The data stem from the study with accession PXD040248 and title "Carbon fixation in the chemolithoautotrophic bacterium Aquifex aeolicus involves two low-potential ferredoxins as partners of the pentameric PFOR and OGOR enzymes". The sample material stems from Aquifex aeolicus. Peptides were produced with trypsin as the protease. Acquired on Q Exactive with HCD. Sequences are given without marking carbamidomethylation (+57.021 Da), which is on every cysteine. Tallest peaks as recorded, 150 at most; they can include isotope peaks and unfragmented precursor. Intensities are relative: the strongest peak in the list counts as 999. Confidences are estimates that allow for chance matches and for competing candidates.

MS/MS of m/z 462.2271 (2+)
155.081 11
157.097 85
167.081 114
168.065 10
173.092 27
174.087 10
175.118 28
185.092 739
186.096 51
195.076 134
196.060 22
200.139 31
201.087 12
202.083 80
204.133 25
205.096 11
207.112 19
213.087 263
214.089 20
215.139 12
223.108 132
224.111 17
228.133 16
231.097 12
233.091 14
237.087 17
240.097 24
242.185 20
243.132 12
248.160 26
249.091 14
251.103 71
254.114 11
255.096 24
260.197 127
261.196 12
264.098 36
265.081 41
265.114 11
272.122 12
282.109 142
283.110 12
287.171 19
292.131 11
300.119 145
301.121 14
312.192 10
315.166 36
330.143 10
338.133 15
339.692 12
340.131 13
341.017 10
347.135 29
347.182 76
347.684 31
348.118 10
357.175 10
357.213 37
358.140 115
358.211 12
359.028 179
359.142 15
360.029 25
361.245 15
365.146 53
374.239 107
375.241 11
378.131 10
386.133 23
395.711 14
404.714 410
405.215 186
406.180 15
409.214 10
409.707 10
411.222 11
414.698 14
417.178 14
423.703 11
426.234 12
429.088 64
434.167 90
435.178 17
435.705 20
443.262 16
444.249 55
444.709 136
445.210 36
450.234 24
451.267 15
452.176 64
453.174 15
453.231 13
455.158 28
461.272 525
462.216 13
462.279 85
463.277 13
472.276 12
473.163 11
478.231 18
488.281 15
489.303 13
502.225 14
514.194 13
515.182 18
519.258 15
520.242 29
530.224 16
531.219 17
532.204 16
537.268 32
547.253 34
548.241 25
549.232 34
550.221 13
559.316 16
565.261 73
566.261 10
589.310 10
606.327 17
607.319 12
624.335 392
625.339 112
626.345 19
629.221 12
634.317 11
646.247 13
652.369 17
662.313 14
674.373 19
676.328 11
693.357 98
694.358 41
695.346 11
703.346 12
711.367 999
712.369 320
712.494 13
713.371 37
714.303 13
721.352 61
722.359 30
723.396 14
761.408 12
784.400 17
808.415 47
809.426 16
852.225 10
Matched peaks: 260.197 = y2 +IK; 374.239 = y3 +N; 624.335 = y5 +YS; 711.367 = y6 +S; 808.415 = y7 +P; 404.714 = y7^2; 213.087 = b2 +DP; 300.119 = b3 +S; 242.185 = y2-H2O; 357.213 = y3-NH3; 443.262 = y4-H2O; 444.249 = y4-NH3; 606.327 = y5-H2O; 693.357 = y6-H2O; 347.182 = y6-H2O^2; 395.711 = y7-H2O^2; 195.076 = b2-H2O; 282.109 = b3-H2O; 532.204 = b5-H2O; 646.247 = b6-H2O; 185.092 = a2; 272.122 = a3; 174.087 = internal-SN-CO; 200.139 = internal-NI-CO; 202.083 = internal-SN; 223.108 = internal-SY-CO; 228.133 = internal-NI; 233.091 = internal-SY-H2O; 251.103 = internal-SY; 315.166 = internal-SNI; 338.133 = internal-SYS; 347.135 = internal-YSN-H2O; 365.146 = internal-YSN; 452.176 = internal-SYSN; 478.231 = internal-YSNI; 549.232 = internal-PSYSN; 662.313 = internal-PSYSNI; 186.096 = a2 isotope; 214.089 = b2 isotope; 224.111 = internal-SY-CO isotope; 283.110 = b3-H2O isotope; 301.121 = b3 isotope; 347.684 = y6-H2O^2 isotope; 375.241 = y3 isotope; 405.215 = y7^2 isotope; 625.339 = y5 isotope; 626.345 = y5 2nd isotope; 694.358 = y6-H2O isotope; 712.369 = y6 isotope; 713.371 = y6 2nd isotope
Assignment: DPSYSNIK
Confidence in the match: confident
Precursor mass error: +0.0 ppm
Intensity explained: 64%
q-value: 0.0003
Source protein: Inorganic pyrophosphatase (ppa, O67501)
Organism: Aquifex aeolicus
Peptide ends: one end was not made by the enzyme
Order not fixed by the main ion series: Y4-S5, I7-K8